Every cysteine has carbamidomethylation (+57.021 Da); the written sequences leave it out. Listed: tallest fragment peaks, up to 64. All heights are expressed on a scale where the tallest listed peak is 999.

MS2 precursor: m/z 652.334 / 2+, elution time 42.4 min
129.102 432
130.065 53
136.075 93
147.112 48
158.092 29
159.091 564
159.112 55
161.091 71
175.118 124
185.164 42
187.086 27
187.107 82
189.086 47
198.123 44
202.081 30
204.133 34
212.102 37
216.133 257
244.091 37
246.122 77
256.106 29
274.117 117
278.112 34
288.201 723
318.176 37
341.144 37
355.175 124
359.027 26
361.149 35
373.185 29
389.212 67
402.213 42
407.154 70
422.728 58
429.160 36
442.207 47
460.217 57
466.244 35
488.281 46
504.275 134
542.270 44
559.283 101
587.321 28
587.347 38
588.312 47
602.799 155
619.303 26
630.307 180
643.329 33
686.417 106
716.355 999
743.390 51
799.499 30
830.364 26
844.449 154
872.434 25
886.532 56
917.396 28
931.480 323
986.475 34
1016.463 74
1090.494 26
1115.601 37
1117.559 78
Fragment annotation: 175.12 y1, 288.20 y2, 504.28 y4, 619.30 y5, 716.36 y6, 844.45 y7, 422.73 y7++, 931.48 y8, 466.24 y8++, 1117.56 y9, 559.28 y9++, 602.80 y10++, 187.11 b2, 373.19 b3, 460.22 b4, 588.31 b5, 1016.46 b9, 158.09 y1-NH3, 355.18 b3-H2O, 442.21 b4-H2O, 159.11 a2, 643.33 p-H2O++, 198.12 internal-SK-H2O, 216.13 internal-SK, 246.12 internal-SW-CO, 256.11 internal-SW-H2O, 274.12 internal-SW, 361.15 internal-SWS, 402.21 internal-WSK, 429.16 internal-PDTD, 159.09 immonium W
Call: VSWSKPDTDLR
Est. probability: 99%
Alternative assignments: none in contention
Modified residues: none
Formula: C57H90N16O19
Calculated monoisotopic mass: 1302.6568 Da
Precursor neutral mass: 1302.653 Da
Residues the ladder does not order: T8-D9

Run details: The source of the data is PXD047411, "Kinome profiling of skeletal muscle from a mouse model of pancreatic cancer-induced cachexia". The sample derives from Mus musculus. The sample: strain: C57BL/6J; material: quadriceps muscle; extract: multiplexed kinase inhibitor bead enrichment. Proteins were cut into peptides with trypsin. Instrument: Q Exactive HF; fragmentation: HCD.